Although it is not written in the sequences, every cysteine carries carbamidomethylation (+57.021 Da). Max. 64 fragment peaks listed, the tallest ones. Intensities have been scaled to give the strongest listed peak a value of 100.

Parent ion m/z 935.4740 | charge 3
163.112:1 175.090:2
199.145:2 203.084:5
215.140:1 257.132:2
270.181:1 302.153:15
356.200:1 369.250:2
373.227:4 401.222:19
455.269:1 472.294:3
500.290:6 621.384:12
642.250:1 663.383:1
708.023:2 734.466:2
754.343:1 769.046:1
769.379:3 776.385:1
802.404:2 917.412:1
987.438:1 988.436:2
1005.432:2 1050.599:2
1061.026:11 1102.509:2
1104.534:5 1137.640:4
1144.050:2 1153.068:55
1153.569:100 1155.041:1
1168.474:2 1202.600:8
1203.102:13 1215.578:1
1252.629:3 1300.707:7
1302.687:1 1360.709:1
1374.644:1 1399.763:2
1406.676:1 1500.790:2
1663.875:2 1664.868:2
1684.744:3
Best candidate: AMVVVPSPMGGDYTVYSSTQIPHVLR (0.99)
Mods: none | Molecular formula: C125H198N32O37S2 | Calculated mass: 2803.4037 Da | Organism: Ferrimicrobium acidiphilum | Residues the ladder does not order: A1-M2, P8-D12, Y13-T14, S18-Q20, P22-R26
Peak assignments: 621.384 y5, 734.466 y6, 1050.599 y9, 1137.640 y10, 1300.707 y11, 1399.763 y12, 1663.875 y14, 1061.026 y19^2, 1104.534 y20^2, 1153.068 y21^2, 1202.600 y22^2, 203.084 b2, 302.153 b3, 401.222 b4, 500.290 b5, 1144.050 y21-H2O^2, 175.090 a2, 373.227 a4, 472.294 a5, 199.145 internal VV, 1153.569 y21^2 iso1, 1203.102 y22^2 iso1, 1664.868 y14 iso1

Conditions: Biological source: Ferrimicrobium acidiphilum DSM 19497. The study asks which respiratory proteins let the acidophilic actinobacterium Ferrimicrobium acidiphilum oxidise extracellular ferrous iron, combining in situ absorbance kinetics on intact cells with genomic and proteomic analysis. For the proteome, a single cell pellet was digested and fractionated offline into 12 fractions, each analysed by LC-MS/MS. Sample conditions: strain: DSM 19497; material: cells. The peptides come from proteins digested with trypsin. Recorded with HCD fragmentation (instrument: Orbitrap Fusion).